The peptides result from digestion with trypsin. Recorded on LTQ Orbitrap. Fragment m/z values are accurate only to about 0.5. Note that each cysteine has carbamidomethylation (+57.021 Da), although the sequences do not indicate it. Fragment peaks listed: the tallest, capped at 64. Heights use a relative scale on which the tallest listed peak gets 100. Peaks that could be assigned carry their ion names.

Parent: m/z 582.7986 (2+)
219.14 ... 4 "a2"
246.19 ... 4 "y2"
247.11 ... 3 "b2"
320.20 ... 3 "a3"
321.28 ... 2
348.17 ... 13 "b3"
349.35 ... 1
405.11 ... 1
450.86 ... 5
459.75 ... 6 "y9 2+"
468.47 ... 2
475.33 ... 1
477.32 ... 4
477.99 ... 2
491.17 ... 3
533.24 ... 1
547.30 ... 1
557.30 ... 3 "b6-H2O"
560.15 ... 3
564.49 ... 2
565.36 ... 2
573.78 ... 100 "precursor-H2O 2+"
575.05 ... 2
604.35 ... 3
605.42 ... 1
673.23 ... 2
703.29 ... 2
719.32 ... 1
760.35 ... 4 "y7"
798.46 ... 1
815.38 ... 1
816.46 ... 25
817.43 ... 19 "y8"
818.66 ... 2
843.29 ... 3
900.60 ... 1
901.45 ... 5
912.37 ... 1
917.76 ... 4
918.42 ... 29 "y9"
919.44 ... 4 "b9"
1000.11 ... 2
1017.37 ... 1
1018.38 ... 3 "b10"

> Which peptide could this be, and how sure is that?
VFTGGLDNDVK, probability 0.99

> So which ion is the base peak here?
The peak at m/z 573.78 is precursor-H2O 2+: the whole peptide after loss of water.

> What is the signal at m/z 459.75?
The ion observed at m/z 459.75 is y9 2+. It represents the last 9 residues (TGGLDNDVK), charge 2+.

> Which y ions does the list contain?
y2, y7, y8 and y9.